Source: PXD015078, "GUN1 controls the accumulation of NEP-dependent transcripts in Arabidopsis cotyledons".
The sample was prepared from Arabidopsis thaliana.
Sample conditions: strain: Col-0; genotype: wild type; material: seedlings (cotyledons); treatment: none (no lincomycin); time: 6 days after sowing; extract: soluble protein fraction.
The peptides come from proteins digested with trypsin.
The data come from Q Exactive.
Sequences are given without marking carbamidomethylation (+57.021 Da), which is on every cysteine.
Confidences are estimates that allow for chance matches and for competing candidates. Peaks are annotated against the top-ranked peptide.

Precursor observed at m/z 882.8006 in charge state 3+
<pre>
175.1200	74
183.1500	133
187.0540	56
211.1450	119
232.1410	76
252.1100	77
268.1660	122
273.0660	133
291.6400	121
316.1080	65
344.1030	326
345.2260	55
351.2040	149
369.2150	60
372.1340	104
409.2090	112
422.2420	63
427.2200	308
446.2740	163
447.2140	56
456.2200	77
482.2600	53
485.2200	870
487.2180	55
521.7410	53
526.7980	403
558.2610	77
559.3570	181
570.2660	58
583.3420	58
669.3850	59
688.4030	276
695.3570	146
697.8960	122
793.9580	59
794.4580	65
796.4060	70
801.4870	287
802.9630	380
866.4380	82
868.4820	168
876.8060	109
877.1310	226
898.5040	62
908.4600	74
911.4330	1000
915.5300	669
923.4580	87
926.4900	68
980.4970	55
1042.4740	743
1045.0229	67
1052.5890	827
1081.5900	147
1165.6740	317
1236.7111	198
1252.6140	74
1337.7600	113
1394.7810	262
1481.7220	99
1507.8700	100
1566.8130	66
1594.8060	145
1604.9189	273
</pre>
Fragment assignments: no ion series assigned
Ranking: not identified
Neutral mass: 2645.380 Da